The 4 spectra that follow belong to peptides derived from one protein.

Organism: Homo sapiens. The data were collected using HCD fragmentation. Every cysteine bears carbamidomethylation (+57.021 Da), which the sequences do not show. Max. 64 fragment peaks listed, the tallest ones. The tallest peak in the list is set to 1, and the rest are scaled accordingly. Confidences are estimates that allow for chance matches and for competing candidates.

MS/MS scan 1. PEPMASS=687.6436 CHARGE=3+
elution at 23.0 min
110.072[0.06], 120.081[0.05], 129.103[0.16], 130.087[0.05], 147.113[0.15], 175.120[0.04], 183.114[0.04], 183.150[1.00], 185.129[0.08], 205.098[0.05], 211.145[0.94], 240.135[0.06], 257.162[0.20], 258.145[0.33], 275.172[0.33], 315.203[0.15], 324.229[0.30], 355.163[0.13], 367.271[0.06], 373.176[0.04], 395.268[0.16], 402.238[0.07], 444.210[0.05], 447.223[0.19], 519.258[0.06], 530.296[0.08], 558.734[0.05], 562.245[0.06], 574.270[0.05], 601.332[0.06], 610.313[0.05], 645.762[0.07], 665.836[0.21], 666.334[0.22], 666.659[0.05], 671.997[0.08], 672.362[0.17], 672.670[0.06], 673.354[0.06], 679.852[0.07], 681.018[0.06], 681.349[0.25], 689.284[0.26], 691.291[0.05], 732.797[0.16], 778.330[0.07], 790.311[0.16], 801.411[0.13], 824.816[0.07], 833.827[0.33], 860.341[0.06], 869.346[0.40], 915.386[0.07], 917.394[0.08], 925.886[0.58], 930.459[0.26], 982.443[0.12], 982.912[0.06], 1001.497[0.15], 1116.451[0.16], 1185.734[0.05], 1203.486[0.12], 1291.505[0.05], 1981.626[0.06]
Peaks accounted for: 147.113: y1 +K, 275.172: y2 +Q, 447.223: y4 +GD, 562.245: y5 +D, 691.291: y6 +E, 778.330: y7 +S, 915.386: y8 +H, 1116.451: y11 +GGS, 558.734: y11++, 1203.486: y12 +S, 645.762: y13++ +S, 689.284: y14++ +S, 732.797: y15++ +S, 790.311: y16++ +D, 833.827: y17++ +S, 869.346: y18++ +A, 925.886: y19++ +L, 982.443: y20++ +L, 211.145: b2 +PL, 324.229: b3 +L, 395.268: b4 +A, 129.103: y1-H2O, 130.087: y1-NH3, 257.162: y2-H2O, 258.145: y2-NH3, 373.176: y3-NH3, 824.816: y17-H2O++, 860.341: y18-H2O++, 183.150: a2, 367.271: a4, 185.129: int LA, 110.072: imm(H)
Top candidate: PLLASDSSSSGGSHSEDGDQK
P(correct): 99%
Other candidates: none found

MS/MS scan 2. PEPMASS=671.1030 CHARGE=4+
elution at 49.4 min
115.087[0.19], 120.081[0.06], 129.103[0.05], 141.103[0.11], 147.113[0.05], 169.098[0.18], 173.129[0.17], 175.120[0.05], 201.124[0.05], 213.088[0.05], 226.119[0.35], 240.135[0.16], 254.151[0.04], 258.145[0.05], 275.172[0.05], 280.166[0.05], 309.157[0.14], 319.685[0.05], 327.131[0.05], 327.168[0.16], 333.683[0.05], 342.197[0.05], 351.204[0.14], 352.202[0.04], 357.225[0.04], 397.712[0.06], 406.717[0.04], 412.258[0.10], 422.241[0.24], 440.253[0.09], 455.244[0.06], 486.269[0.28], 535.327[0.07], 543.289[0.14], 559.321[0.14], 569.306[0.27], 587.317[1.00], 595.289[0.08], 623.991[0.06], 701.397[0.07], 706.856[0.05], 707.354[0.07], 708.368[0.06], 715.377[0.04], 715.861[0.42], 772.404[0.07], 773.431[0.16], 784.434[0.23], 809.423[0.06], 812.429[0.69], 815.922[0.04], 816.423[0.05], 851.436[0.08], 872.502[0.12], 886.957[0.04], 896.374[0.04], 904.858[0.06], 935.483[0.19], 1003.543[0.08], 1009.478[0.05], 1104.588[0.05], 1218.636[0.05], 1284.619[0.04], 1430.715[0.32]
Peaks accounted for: 147.113: y1 +K, 275.172: y2 +Q, 422.241: y3 +F, 535.327: y4 +L, 773.431: y6 +TH, 872.502: y7 +V, 1003.543: y8 +M, 1104.588: y9 +T, 1218.636: y10 +N, 1430.715: y12 +PD, 715.861: y12++, 772.404: y13++ +L, 815.922: y14++ +S, 851.436: y15++ +A, 886.957: y16++ +A, 935.483: y17++ +P, 623.991: y17+++, 357.225: b3 +RSL, 486.269: b4 +E, 587.317: b5 +T, 812.429: b7 +PQ, 406.717: b7++, 455.244: b8++ +P, 129.103: y1-H2O, 258.145: y2-NH3, 706.856: y12-H2O++, 707.354: y12-NH3++, 569.306: b5-H2O, 333.683: b6-H2O++, 397.712: b7-H2O++, 559.321: a5, 784.434: a7, 141.103: int PA-CO, 169.098: int PA, 173.129: int SL-CO, 201.124: int SL, 213.088: int PD, 226.119: int PQ, 240.135: int PAA, 309.157: int TPQ-H2O, 327.131: int PDN, 327.168: int TPQ, 440.253: int PAASL, 120.081: imm(F), 816.423: y14++ isotope
Top candidate: RSLETPQPAASLPDNTMVTHLFQK
P(correct): 99%
Other candidates: none found

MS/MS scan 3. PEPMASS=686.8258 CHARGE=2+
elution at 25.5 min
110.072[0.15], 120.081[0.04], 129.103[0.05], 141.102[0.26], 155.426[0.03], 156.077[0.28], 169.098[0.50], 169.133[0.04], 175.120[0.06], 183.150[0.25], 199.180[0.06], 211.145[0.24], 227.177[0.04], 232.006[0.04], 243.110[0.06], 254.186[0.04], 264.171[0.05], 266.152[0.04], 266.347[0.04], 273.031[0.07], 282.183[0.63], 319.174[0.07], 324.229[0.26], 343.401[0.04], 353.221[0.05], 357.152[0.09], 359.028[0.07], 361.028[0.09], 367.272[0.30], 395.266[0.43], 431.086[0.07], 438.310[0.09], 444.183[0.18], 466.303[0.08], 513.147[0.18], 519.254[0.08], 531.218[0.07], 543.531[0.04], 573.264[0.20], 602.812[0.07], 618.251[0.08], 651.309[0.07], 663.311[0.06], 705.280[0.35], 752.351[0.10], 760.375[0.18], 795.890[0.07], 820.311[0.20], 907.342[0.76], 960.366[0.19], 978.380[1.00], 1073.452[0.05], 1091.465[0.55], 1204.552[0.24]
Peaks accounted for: 156.077: y1 +H, 243.110: y2 +S, 357.152: y4 +GG, 444.183: y5 +S, 531.218: y6 +S, 618.251: y7 +S, 705.280: y8 +S, 820.311: y9 +D, 907.342: y10 +S, 978.380: y11 +A, 1091.465: y12 +L, 1204.552: y13 +L, 651.309: y14++ +P, 169.098: b2 +AP, 282.183: b3 +L, 395.266: b4 +L, 466.303: b5 +A, 960.366: y11-H2O, 1073.452: y12-H2O, 264.171: b3-H2O, 141.102: a2, 254.186: a3, 367.272: a4, 438.310: a5, 183.150: int PL-CO, 199.180: int LL-CO, 211.145: int PL, 227.177: int LL, 324.229: int PLL, 110.072: imm(H)
Top candidate: APLLASDSSSSGGSH
P(correct): 99%
Other candidates: none found

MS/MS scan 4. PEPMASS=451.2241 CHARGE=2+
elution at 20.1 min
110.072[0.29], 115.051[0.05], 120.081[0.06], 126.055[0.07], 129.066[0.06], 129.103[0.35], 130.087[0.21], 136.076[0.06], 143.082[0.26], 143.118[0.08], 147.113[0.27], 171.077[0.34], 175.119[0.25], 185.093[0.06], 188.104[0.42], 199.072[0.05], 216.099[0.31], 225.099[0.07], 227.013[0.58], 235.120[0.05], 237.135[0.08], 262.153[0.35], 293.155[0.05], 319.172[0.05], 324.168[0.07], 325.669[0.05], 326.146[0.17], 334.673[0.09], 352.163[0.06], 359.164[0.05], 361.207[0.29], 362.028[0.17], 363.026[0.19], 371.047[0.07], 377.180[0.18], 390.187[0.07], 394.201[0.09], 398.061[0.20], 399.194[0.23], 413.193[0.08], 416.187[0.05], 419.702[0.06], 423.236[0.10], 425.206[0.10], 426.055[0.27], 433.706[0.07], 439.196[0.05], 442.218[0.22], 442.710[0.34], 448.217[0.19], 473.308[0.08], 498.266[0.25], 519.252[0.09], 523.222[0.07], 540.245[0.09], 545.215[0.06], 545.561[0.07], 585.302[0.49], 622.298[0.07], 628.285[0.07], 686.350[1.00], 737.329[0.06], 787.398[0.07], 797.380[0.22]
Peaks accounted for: 147.113: y1 +K, 361.207: y3 +VD, 498.266: y4 +H, 585.302: y5 +S, 293.155: y5++, 686.350: y6 +T, 787.398: y7 +T, 394.201: y7++, 216.099: b2 +NT, 129.103: y1-H2O, 130.087: y1-NH3, 334.673: y6-H2O++, 199.072: b2-NH3, 523.222: b5-H2O, 622.298: b6-H2O, 737.329: b7-H2O, 188.104: a2, 442.218: precursor-H2O++, 442.710: precursor-NH3++, 225.099: int SH, 237.135: int HV, 324.168: int SHV, 326.146: int TSH, 352.163: int HVD, 439.196: int SHVD, 110.072: imm(H)
Top candidate: NTTSHVDK
P(correct): 99%
Other candidates: none found

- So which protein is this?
  Serine/threonine-protein phosphatase 6 regulatory subunit 2 (PPP6R2, O75170).

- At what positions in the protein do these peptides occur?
  NTTSHVDK (8-15), RSLETPQPAASLPDNTMVTHLFQK (426-449), APLLASDSSSSGGSH (815-829), PLLASDSSSSGGSHSEDGDQK (816-836).

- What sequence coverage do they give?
  In residues: 54 of 966, or 6%.